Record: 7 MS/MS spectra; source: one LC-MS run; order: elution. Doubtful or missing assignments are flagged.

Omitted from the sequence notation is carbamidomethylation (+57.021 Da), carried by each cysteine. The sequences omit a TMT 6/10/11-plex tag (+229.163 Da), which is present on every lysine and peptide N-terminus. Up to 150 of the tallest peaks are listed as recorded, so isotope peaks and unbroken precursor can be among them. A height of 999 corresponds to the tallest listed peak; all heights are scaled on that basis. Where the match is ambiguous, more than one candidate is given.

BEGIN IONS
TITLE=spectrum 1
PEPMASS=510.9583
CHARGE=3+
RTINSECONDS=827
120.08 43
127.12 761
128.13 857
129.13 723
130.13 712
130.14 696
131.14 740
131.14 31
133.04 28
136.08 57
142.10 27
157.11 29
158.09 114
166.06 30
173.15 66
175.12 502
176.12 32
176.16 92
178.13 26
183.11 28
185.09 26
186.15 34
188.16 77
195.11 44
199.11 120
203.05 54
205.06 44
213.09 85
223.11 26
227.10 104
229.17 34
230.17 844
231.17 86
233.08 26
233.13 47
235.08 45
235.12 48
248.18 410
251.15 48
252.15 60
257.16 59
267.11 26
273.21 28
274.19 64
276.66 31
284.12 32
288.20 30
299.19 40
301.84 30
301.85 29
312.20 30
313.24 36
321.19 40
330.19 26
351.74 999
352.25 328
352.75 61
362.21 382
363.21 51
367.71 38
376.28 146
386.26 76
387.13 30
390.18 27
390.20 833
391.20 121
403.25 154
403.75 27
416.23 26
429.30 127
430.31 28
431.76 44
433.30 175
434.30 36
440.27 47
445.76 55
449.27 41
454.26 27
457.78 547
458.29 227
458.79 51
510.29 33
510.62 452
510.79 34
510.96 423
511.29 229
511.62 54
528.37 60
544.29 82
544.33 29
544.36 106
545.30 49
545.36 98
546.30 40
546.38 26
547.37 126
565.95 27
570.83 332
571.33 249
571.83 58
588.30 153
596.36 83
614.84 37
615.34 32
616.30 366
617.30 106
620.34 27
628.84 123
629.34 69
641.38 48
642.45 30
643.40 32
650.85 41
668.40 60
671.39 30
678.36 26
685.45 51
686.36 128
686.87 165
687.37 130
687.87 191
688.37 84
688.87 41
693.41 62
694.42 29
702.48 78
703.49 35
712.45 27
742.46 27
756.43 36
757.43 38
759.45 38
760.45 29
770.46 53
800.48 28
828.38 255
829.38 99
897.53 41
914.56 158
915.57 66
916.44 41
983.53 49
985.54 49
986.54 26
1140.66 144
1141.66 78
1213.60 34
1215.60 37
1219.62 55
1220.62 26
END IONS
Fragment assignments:
175.12: y1
274.19: y2
702.48: y4
351.74: y4(2+)
914.56: y6
457.78: y6(2+)
1140.66: y8
570.83: y8(2+)
390.20: b1
616.30: b3
828.38: b5
628.84: b7(2+)
157.11: y1-18
158.09: y1-17
257.16: y2-17
685.45: y4-17
800.48: y5-17
897.53: y6-17
449.27: y6-17(2+)
362.21: a1
588.30: a3
510.62: precursor(3+)
185.09: int PD-28
199.11: int PE-28
213.09: int PD
227.10: int PE
284.12: int PDA
429.30: int AK
528.37: int AKV
544.33: int DAK
641.38: int PDAK
643.40: int DAKV
133.04: immonium C(cam)
230.17: cleaved tag
127.12: reporter ion
128.13: reporter ion
129.13: reporter ion
130.13: reporter ion
130.14: reporter ion
131.14: reporter ion
131.14: reporter ion
176.12: y1 13C
231.17: cleaved tag 13C
352.25: y4(2+) 13C
352.75: y4(2+) 13C2
363.21: a1 13C
391.20: b1 13C
430.31: int AK 13C
458.29: y6(2+) 13C
458.79: y6(2+) 13C2
510.96: precursor(3+) 13C
511.29: precursor(3+) 13C2
511.62: precursor(3+) 13C3
571.33: y8(2+) 13C
571.83: y8(2+) 13C2
617.30: b3 13C
629.34: b7(2+) 13C
703.49: y4 13C
829.38: b5 13C
915.57: y6 13C
1141.66: y8 13C
Candidate peptides:
1. CPEPDAKVR as its M+1 isotope (probable, 95%)
Molecular formula: C60[13C]8H114N16[15N]2O19S | Theoretical neutral mass: 1528.8437 Da | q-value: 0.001 | From protein: Hemocyanin type 1 (A0A7R6RYX0)

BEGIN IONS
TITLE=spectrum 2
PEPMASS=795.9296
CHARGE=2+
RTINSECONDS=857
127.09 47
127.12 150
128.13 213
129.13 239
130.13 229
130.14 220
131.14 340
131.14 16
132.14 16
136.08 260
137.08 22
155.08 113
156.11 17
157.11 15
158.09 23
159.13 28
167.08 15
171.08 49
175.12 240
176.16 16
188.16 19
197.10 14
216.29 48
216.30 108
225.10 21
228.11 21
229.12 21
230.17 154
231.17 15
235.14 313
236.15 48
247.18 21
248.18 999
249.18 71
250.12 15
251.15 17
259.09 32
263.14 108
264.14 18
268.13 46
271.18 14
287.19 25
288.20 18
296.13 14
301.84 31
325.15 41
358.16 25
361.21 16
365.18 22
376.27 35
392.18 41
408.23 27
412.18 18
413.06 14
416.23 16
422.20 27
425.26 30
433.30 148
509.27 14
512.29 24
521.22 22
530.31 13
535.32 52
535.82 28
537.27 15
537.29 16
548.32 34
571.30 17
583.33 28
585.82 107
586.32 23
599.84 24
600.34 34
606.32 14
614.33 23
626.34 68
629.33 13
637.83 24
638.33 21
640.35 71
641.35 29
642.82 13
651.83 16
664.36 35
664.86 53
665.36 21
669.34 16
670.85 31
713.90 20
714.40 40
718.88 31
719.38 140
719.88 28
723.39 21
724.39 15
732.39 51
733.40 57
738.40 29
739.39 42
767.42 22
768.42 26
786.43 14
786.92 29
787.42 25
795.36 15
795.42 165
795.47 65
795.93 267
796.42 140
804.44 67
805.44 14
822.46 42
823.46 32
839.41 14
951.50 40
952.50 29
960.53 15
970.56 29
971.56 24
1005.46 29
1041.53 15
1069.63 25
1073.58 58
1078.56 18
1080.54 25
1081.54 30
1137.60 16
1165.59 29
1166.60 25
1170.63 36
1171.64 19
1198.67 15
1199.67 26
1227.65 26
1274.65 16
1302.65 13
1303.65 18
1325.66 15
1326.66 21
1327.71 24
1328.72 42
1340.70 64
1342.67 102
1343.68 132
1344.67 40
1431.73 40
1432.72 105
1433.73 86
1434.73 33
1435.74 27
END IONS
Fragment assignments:
175.12: y1
288.20: y2
425.26: y3
512.29: y4
583.33: y5
640.35: y6
1078.56: b8
1165.59: b9
1302.65: b10
651.83: b10(2+)
157.11: y1-18
158.09: y1-17
271.18: y2-17
408.23: y3-17
723.39: y7-18
822.46: y8-18
951.50: y9-18
1080.54: y10-18
642.82: b10-18(2+)
1137.60: a9
1274.65: a10
786.43: precursor-18(2+)
786.92: precursor-17(2+)
136.08: immonium Y
230.17: cleaved tag
127.12: reporter ion
128.13: reporter ion
129.13: reporter ion
130.13: reporter ion
130.14: reporter ion
131.14: reporter ion
131.14: reporter ion
132.14: reporter ion 13C
137.08: immonium Y 13C
231.17: cleaved tag 13C
641.35: y6 13C
724.39: y7-18 13C
787.42: precursor-17(2+) 13C
823.46: y8-18 13C
952.50: y9-18 13C
1081.54: y10-18 13C
1166.60: b9 13C
1303.65: b10 13C
Candidate peptides:
1. YVEEVTGASHIR as its M+1 isotope (probable, 90%)
Molecular formula: C67[13C]4H113N18[15N]O22 | Theoretical neutral mass: 1588.8412 Da | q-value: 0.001 | From protein: Hemocyanin type 1 (A0A7R6RYX0)

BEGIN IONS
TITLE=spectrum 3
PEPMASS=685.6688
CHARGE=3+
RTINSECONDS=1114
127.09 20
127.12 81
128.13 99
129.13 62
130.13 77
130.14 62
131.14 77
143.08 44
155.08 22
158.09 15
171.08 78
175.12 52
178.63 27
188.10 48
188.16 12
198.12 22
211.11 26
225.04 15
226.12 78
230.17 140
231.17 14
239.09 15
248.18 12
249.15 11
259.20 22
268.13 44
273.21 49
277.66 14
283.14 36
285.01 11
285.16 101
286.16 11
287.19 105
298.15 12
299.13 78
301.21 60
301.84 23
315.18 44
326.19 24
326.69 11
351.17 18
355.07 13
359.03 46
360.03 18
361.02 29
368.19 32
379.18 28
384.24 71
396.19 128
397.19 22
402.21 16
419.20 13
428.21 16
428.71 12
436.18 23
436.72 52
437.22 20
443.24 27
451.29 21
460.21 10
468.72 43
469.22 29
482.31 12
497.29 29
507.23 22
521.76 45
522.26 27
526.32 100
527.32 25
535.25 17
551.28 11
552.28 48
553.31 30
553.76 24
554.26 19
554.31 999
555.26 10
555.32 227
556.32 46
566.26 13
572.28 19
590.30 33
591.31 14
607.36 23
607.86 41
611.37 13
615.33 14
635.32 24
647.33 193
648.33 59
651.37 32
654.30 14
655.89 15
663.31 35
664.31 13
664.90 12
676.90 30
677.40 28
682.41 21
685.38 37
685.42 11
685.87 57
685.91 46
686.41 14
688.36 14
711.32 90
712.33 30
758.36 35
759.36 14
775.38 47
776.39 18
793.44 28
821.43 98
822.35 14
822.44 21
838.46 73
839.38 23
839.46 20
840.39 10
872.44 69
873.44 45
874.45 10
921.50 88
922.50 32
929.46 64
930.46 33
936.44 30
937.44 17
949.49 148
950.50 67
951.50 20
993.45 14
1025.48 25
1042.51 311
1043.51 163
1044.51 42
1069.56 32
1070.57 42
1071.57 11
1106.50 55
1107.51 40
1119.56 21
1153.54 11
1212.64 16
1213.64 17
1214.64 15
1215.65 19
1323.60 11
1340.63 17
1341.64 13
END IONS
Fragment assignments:
175.12: y1
379.18: y3
507.23: y4
654.30: y5
711.32: y6
839.38: y7
936.44: y8
468.72: y8(2+)
993.45: y9
1106.50: y10
553.76: y10(2+)
287.19: b1
384.24: b2
497.29: b3
554.31: b4
651.37: b5
821.43: b7
949.49: b8
1119.56: b10
158.09: y1-17
315.18: y3-64
443.24: y4-64
590.30: y5-64
647.33: y6-64
775.38: y7-64
822.35: y7-17
872.44: y8-64
436.72: y8-64(2+)
460.21: y8-17(2+)
929.46: y9-64
1042.51: y10-64
521.76: y10-64(2+)
1340.63: y13-64
259.20: a1
526.32: a4
793.44: a7
921.50: a8
268.13: int PP[Oxidation]G
283.14: int GPQ
299.13: int P[Oxidation]GQ
396.19: int PP[Oxidation]GQ
535.25: int PP[Oxidation]GPP[Oxidation]G
566.26: int P[Oxidation]GPP[Oxidation]GQ
230.17: cleaved tag
127.12: reporter ion
128.13: reporter ion
129.13: reporter ion
130.13: reporter ion
130.14: reporter ion
131.14: reporter ion
231.17: cleaved tag 13C
397.19: int PP[Oxidation]GQ 13C
437.22: y8-64(2+) 13C
469.22: y8(2+) 13C
522.26: y10-64(2+) 13C
527.32: a4 13C
554.26: y10(2+) 13C
555.32: b4 13C
556.32: b4 13C2
591.31: y5-64 13C
648.33: y6-64 13C
712.33: y6 13C
776.39: y7-64 13C
822.44: b7 13C
840.39: y7 13C
873.44: y8-64 13C
874.45: y8-64 13C2
922.50: a8 13C
930.46: y9-64 13C
937.44: y8 13C
950.50: b8 13C
951.50: b8 13C2
1043.51: y10-64 13C
1044.51: y10-64 13C2
1107.51: y10 13C
1341.64: y13-64 13C
Candidate peptides:
1. GPP[Oxidation]GPP[Oxidation]GQP[Oxidation]GPQGFQGM[Oxidation]R (favoured, 75%)

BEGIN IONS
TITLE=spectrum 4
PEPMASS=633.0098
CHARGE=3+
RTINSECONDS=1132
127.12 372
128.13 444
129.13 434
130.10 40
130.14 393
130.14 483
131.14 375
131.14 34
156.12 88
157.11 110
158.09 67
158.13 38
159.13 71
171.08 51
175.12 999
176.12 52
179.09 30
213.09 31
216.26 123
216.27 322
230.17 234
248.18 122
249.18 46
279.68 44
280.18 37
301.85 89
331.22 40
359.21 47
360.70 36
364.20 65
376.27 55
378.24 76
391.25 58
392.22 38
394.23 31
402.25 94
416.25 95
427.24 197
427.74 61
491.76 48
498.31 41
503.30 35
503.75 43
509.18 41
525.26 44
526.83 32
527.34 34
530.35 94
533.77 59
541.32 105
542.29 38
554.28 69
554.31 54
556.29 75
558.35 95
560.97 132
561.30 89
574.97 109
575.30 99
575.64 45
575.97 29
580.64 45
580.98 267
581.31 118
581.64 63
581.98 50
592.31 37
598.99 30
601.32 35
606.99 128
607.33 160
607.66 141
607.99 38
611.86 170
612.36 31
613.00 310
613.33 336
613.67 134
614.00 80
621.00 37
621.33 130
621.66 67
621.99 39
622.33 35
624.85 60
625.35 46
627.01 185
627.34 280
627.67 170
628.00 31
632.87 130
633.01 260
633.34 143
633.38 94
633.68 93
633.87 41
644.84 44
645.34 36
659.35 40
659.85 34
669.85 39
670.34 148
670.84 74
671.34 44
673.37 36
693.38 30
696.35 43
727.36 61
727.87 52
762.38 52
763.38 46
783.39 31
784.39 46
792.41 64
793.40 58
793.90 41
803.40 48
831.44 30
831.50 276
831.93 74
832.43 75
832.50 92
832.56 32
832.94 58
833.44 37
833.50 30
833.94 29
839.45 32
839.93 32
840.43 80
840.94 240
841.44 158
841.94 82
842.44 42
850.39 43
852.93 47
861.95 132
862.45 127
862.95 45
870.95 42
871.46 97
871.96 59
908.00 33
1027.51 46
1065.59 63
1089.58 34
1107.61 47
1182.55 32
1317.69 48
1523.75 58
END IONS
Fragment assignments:
175.12: y1
331.22: y2
558.35: y4
279.68: y4(2+)
673.37: y5
533.77: y8(2+)
359.21: b1
831.50: b3
416.25: b3(2+)
491.76: b4(2+)
556.29: b5(2+)
670.34: b7(2+)
727.36: b8(2+)
861.95: b10(2+)
157.11: y1-18
158.09: y1-17
541.32: y4-17
525.26: y8-17(2+)
627.01: precursor-18(3+)
627.34: precursor-17(3+)
633.01: precursor(3+)
509.18: int DE[Cation:Na]EI
230.17: cleaved tag
127.12: reporter ion
128.13: reporter ion
129.13: reporter ion
130.14: reporter ion
130.14: reporter ion
131.14: reporter ion
131.14: reporter ion
176.12: y1 13C
627.67: precursor-17(3+) 13C
628.00: precursor-17(3+) 13C2
633.34: precursor(3+) 13C
670.84: b7(2+) 13C
671.34: b7(2+) 13C2
727.87: b8(2+) 13C
832.50: b3 13C
862.45: b10(2+) 13C
862.95: b10(2+) 13C2
Candidate peptides:
1. EKDEEIDNIRR, carrying a sodium ion in place of a proton (+21.982 Da) at an undetermined site (probable, 90%)
From protein: Paramyosin (A0A286QYA2)

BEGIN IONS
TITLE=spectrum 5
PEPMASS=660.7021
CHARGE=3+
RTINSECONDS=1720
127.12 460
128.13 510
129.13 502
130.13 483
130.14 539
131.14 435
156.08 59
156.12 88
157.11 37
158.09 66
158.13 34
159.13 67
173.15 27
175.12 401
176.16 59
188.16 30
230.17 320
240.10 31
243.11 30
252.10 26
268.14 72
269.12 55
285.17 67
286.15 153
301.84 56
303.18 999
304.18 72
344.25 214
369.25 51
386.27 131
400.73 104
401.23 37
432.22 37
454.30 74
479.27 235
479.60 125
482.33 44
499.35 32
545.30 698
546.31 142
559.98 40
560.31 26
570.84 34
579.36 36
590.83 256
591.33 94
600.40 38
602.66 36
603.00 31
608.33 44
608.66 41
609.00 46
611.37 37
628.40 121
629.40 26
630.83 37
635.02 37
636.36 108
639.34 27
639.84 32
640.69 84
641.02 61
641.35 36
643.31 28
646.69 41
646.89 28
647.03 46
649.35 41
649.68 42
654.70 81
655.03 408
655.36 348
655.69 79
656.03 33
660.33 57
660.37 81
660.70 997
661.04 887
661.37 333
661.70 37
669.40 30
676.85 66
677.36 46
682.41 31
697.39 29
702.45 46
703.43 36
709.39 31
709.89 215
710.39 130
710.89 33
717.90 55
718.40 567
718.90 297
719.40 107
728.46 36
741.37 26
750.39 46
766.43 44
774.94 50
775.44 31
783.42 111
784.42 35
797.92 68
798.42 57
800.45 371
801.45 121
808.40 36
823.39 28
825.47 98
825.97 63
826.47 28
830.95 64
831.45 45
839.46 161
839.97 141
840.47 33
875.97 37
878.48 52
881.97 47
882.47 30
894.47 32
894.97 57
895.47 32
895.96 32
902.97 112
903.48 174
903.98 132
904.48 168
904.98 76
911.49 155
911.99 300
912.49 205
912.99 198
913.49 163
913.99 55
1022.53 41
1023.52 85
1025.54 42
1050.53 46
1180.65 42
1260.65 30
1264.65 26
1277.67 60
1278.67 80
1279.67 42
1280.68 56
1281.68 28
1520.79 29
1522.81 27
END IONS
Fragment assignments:
175.12: y1
590.83: y10(2+)
741.37: y13(2+)
797.92: y14(2+)
386.27: b1
499.35: b2
800.45: b5
400.73: b5(2+)
157.11: y1-18
158.09: y1-17
1050.53: y9-17
639.34: y11-18(2+)
482.33: b2-17
783.42: b5-17
894.97: b14-17(2+)
654.70: precursor-18(3+)
655.03: precursor-17(3+)
660.70: precursor(3+)
230.17: cleaved tag
127.12: reporter ion
128.13: reporter ion
129.13: reporter ion
130.13: reporter ion
130.14: reporter ion
131.14: reporter ion
401.23: b5(2+) 13C
591.33: y10(2+) 13C
639.84: y11-18(2+) 13C
655.36: precursor-17(3+) 13C
655.69: precursor-17(3+) 13C2
656.03: precursor-17(3+) 13C3
661.04: precursor(3+) 13C
661.37: precursor(3+) 13C2
661.70: precursor(3+) 13C3
784.42: b5-17 13C
798.42: y14(2+) 13C
801.45: b5 13C
895.47: b14-17(2+) 13C
895.96: b14-17(2+) 13C2
Candidate peptides:
1. RLADDLRGQLSISER + a sodium ion in place of a proton (+21.982 Da) (site open) (outside chance, 35%)

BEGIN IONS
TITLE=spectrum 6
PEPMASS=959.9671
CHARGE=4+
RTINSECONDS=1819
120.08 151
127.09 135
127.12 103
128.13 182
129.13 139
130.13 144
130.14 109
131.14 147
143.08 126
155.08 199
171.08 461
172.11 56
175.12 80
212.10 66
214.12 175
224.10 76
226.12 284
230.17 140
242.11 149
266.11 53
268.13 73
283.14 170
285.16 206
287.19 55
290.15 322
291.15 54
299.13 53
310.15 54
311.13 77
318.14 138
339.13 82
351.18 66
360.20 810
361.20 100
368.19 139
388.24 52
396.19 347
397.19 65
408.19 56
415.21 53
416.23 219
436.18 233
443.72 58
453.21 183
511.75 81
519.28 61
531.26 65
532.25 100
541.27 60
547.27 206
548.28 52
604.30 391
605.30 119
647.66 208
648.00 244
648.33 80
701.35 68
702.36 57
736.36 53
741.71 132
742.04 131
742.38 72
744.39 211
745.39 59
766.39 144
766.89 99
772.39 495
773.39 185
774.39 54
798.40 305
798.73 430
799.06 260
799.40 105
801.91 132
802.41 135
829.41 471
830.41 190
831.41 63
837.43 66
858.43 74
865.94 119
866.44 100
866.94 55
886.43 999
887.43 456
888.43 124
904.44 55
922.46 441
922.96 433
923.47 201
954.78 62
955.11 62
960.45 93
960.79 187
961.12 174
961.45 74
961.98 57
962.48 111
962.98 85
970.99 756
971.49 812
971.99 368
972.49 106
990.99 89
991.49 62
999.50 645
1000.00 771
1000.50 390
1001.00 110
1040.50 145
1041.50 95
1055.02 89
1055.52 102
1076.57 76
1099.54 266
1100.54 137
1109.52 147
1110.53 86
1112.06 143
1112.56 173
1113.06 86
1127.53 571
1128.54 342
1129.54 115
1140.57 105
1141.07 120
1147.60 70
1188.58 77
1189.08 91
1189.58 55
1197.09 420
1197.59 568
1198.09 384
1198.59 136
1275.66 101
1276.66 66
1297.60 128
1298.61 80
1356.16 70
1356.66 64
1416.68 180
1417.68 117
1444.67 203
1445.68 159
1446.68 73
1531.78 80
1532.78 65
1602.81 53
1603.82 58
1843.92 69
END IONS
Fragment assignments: no ion series assigned
Candidate peptides: unassigned

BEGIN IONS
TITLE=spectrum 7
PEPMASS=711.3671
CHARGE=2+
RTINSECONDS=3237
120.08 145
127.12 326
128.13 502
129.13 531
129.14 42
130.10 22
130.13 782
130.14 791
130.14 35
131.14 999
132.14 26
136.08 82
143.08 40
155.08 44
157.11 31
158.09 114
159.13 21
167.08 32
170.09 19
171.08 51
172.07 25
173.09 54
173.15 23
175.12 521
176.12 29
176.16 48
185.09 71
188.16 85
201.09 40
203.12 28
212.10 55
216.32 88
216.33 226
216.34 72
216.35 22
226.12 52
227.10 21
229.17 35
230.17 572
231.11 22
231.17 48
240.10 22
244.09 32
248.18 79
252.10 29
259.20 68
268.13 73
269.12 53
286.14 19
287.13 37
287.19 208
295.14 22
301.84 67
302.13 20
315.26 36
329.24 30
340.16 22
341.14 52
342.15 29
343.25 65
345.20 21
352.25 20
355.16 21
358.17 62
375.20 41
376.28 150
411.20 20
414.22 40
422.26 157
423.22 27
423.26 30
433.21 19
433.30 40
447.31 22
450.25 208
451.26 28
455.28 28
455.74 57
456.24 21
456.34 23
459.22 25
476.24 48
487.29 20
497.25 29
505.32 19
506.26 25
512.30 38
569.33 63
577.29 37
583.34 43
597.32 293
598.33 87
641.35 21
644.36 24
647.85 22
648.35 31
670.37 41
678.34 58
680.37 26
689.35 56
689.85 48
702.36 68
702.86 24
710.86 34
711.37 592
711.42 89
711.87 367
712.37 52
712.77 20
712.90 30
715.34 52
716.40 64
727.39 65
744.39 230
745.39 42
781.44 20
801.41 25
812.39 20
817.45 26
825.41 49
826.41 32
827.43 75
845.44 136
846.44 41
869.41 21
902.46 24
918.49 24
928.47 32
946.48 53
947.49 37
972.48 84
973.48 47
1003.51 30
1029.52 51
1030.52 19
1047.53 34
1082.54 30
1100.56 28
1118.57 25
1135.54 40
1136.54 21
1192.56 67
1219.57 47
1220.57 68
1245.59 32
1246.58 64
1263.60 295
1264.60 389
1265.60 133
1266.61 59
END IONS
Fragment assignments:
175.12: y1
375.20: y3
476.24: y4
577.29: y5
678.34: y6
825.41: y7
972.48: y8
1135.54: y9
287.19: b1
450.25: b2
597.32: b3
744.39: b4
845.44: b5
946.48: b6
1047.53: b7
1118.57: b8
157.11: y1-18
158.09: y1-17
287.13: y2-17
358.17: y3-17
459.22: y4-17
827.43: b5-18
1029.52: b7-18
1100.56: b8-18
259.20: a1
422.26: a2
569.33: a3
716.40: a4
817.45: a5
918.49: a6
702.36: precursor-18(2+)
711.37: precursor(2+)
155.08: int TA-18
173.09: int TA
201.09: int AE
295.14: int FF
302.13: int TAE
120.08: immonium F
136.08: immonium Y
230.17: cleaved tag
127.12: reporter ion
128.13: reporter ion
129.13: reporter ion
129.14: reporter ion
130.13: reporter ion
130.14: reporter ion
130.14: reporter ion
131.14: reporter ion
132.14: reporter ion 13C
176.12: y1 13C
231.17: cleaved tag 13C
423.26: a2 13C
451.26: b2 13C
598.33: b3 13C
702.86: precursor-18(2+) 13C
711.87: precursor(2+) 13C
712.37: precursor(2+) 13C2
745.39: b4 13C
826.41: y7 13C
846.44: b5 13C
947.49: b6 13C
973.48: y8 13C
1030.52: b7-18 13C
1136.54: y9 13C
Candidate peptides:
1. GYFFTTTAER (favoured, 75%)

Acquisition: Sample source (organism): Haliotis discus hannai. Sample details: run type: fraction series; material: cerebral ganglion; time of day: 00:00 (group D) and 12:00 (group L) mixed in TMT set. Digestion: trypsin. How were the spectra acquired? On LTQ FT, using HCD.